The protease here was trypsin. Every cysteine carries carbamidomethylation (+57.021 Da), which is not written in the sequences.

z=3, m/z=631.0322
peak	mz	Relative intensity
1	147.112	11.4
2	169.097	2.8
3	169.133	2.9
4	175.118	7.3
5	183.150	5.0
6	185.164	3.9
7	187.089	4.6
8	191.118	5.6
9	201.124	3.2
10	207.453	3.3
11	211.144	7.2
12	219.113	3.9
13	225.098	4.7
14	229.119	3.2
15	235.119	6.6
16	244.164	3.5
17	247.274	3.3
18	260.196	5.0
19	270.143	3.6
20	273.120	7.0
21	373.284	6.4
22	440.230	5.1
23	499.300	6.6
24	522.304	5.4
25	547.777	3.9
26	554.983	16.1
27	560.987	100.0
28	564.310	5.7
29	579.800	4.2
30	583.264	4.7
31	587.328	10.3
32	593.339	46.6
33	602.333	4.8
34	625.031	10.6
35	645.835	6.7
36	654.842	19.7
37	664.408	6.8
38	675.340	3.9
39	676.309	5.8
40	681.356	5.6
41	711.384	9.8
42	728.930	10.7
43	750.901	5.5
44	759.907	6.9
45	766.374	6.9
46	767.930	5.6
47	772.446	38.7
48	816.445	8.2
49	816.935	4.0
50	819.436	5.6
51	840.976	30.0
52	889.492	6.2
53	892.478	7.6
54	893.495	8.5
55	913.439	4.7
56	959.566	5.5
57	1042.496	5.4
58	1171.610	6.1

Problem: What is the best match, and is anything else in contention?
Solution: LPHSEVLRPFVQDLLK
Estimated probability: 0.99

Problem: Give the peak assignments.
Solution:
147.112: y1
183.150: a2
211.144: b2
260.196: y2
373.284: y3
560.987: y14 3+
593.339: y15 3+
625.031: p-H2O 3+
664.408: y11 2+
728.930: y12 2+
750.901: b13-H2O 2+
759.907: b13 2+
772.446: y13 2+
816.445: b14 2+
840.976: y14 2+
889.492: y15 2+
959.566: y8